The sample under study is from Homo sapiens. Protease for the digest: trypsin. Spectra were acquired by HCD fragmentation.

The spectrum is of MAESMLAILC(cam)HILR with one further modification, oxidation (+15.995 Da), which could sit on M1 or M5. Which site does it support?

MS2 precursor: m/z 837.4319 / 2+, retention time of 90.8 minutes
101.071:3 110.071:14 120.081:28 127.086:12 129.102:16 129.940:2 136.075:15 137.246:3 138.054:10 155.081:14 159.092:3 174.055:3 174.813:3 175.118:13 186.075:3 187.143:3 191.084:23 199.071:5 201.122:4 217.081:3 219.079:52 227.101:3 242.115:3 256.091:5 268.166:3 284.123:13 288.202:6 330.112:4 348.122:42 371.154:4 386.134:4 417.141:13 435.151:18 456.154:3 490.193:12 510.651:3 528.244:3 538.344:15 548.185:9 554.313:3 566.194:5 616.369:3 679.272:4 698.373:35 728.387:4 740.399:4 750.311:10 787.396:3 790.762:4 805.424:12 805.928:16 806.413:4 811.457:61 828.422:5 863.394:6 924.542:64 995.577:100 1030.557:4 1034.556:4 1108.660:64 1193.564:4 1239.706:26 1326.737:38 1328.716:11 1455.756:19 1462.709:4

Take b2 at 219.079, b3 at 348.122 and y11 at 1326.737: this evidence fits M1 and not M5. Modified at M1: M(ox)AESMLAILC(cam)HILR.

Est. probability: 99%
Marked peaks:
175.118  y1
288.202  y2
538.344  y4
698.373  y5
811.457  y6
924.542  y7
995.577  y8
1108.660  y9
1239.706  y10
1326.737  y11
1455.756  y12
728.387  y12(2+)
219.079  b2
348.122  b3
435.151  b4
566.194  b5
679.272  b6
750.311  b7
863.394  b8
155.081  b2-64
284.123  b3-64
330.112  b3-18
371.154  b4-64
417.141  b4-18
548.185  b5-18
191.084  a2
805.424  p-64(2+)
828.422  p-18(2+)
199.071  internal ES-18
217.081  internal ES
110.071  immonium H
805.928  p-64(2+) M+1